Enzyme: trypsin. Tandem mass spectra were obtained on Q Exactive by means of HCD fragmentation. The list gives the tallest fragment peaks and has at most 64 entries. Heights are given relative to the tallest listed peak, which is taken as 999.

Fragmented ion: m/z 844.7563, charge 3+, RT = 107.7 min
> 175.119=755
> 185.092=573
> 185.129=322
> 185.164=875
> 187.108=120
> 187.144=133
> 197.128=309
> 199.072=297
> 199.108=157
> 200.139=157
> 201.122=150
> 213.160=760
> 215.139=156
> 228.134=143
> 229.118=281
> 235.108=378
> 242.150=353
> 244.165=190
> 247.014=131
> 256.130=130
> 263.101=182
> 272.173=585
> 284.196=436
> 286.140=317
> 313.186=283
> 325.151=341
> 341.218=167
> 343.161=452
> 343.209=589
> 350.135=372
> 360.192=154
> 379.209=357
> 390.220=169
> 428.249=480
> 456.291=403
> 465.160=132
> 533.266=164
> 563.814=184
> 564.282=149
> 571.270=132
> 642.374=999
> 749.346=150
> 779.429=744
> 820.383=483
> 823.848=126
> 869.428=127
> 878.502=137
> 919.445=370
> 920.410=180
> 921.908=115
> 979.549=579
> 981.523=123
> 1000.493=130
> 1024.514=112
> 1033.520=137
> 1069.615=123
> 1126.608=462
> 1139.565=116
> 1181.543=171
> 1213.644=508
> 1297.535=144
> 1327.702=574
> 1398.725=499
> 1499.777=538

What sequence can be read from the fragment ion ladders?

Charge 3+ and m/z 844.7563 put the neutral mass of the precursor at 2531.247 Da.

Series: y; read from: C-terminus; start: water plus a proton (19.018):
y1 175.119: +156.101 = R
y2 272.173: +97.054 = P
y3 343.209: +71.036 = A
y4 456.291: +113.082 = L/I
y5 642.374: +186.083 = W
y6 779.429: +137.055 = H
y7 878.502: +99.073 = V
y8 979.549: +101.047 = T
y9 1126.608: +147.059 = F
y10 1213.644: +87.036 = S
y11 1327.702: +114.058 = N
y12 1398.725: +71.023 = A
y13 1499.777: +101.052 = T
What remains between the final y ion and the whole peptide (MH+)? 1032.48 = residues not identified by this step

Here is the b series, read from the N-terminus and starting from a proton (1.007):
b2 185.092: +184.085 = a gap that may be P + S (this step gives no order)
b3 286.140: +101.048 = T
b4 343.161: +57.021 = G
b6 571.270: +228.109 = a gap that may be D + L/I, or E + V, or M + P (this step gives no order)
b? 920.410: +349.140 = a gap that may be W + Y (this step gives no order)

Across the two ladders, b 920.410 to the complement of y 1499.777: 113.07 = L/I

Combined: [184.085 Da]TG[228.109 Da][349.140 Da]LTANSFTVHWLAPR. These steps give only the mass of each gap. Leu and Ile weigh the same, so both are written L.

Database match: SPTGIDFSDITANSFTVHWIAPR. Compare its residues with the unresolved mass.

- SP: calculated 184.085, observed 184.085
- ID: calculated 228.111, observed 228.109
- FSD: calculated 349.127, observed 349.140
Peptide mass: 2531.244 Da (calculated).

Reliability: near certain
Assigned peaks:
  642.374 y5
  175.119 y1
  779.429 y6
  343.209 y3
  272.173 y2
  979.549 y8
  1327.702 y11
  185.092 b2
  1499.777 y13
  1213.644 y10
  1398.725 y12
  1126.608 y9
  343.161 b4
  456.291 y4
  235.108 int(FS)
  350.135 int(DFS)
  325.151 b4-H2O
  185.129 int(IA)
  286.140 b3
  197.128 int(IT-H2O)
  229.118 int(ID)
  563.814 y9++
  263.101 int(DF)
  920.410 b9
  390.220 y6++
  199.108 int(PT)
  215.139 int(IT)
  201.122 int(TV)
  878.502 y7
  187.144 int(IT-CO)
  571.270 b6
  465.160 int(DFSD)
  256.130 int(PTG)